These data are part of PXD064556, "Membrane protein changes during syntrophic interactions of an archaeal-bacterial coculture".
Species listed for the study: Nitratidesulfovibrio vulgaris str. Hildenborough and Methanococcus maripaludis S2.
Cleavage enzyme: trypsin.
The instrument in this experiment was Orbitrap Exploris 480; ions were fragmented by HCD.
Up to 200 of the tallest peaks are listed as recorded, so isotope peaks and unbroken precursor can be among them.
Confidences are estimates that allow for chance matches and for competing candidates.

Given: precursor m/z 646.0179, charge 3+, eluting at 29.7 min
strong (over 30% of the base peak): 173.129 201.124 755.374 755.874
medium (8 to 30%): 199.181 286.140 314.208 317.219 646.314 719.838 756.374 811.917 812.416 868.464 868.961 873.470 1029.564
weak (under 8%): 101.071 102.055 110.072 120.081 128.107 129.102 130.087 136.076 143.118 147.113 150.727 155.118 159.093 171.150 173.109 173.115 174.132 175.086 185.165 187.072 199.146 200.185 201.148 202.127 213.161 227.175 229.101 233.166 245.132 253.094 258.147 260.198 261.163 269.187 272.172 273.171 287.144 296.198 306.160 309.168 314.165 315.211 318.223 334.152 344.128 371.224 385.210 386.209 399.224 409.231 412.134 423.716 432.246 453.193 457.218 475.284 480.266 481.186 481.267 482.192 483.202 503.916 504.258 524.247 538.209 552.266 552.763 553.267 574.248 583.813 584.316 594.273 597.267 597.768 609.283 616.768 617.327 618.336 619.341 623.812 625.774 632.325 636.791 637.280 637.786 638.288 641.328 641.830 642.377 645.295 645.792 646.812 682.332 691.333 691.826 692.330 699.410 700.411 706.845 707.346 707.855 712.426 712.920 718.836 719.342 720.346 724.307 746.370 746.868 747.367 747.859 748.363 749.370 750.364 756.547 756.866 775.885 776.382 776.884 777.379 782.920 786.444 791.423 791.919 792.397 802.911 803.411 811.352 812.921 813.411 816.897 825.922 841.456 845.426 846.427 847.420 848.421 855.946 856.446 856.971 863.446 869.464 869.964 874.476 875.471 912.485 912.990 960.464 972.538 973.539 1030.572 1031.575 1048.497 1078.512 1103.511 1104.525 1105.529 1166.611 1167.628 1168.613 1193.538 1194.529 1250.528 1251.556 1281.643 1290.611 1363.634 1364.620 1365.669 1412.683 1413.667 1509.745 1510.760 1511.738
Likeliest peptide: TVIIPMDHGVSSGPLDGIK
Match probability: 50%
Other possibilities: TVIIPMDHGVSSGPLDGLK (50%)
Precursor neutral mass: 1935.032 Da
Peak identities under the best match: 110.07 (imm(H)) | 129.10 (y1-18) | 130.09 (y1-17) | 147.11 (y1) | 173.13 (a2) | 174.13 (a2 M+1) | 185.17 (internal-VI-28) | 199.18 (internal-II-28) | 200.19 (internal-II-28 M+1) | 201.12 (b2) | 202.13 (b2 M+1) | 213.16 (internal-VI) | 227.18 (internal-II) | 229.10 (internal-PM) | 253.09 (internal-DH) | 260.20 (y2) | 273.17 (y5^2+) | 296.20 (b3-18) | 314.21 (b3) | 315.21 (b3 M+1) | 317.22 (y3) | 318.22 (y3 M+1) | 344.13 (internal-PMD) | 385.21 (y8-17^2+) | 399.22 (internal-LDGI) | 432.25 (y4) | 481.19 (internal-PMDH) | 482.19 (internal-PMDH M+1) | 538.21 (internal-PMDHG) | 583.81 (y12^2+) | 584.32 (y12^2+ M+1) | 632.33 (y13-18^2+) | 637.28 (internal-PMDHGV) | 638.29 (internal-PMDHGV M+1) | 641.33 (y13^2+) | 641.83 (y13^2+ M+1) | 642.38 (y6) | 699.41 (y7) | 700.41 (y7 M+1) | 706.85 (y14^2+) | 707.35 (y14^2+ M+1) | 746.37 (y15-18^2+) | 746.87 (y15-18^2+ M+1) | 747.37 (y15-18^2+ M+2) | 755.37 (y15^2+) | 755.87 (y15^2+ M+1) | 756.37 (y15^2+ M+2) | 786.44 (y8) | 802.91 (y16-18^2+) | 803.41 (y16-18^2+ M+1) | 811.92 (y16^2+) | 812.42 (y16^2+ M+1) | 812.92 (y16^2+ M+2) | 868.46 (y17^2+) | 868.96 (y17^2+ M+1) | 869.46 (y17^2+ M+2) | 869.96 (y17^2+ M+3) | 873.47 (y9) | 874.48 (y9 M+1) | 972.54 (y10) | 973.54 (y10 M+1) | 1029.56 (y11) | 1030.57 (y11 M+1) | 1031.58 (y11 M+2) | 1166.61 (y12) | 1281.64 (y13) | 1412.68 (y14) | 1509.75 (y15) | 1510.76 (y15 M+1)
Probably co-isolated: ADVVLFWGSNPMHAHPR (3+), giving 187.07 (b2) | 272.17 (y2) | 286.14 (b3) | 409.23 (y3) | 480.27 (y4) | 617.33 (y5) | 845.43 (y7)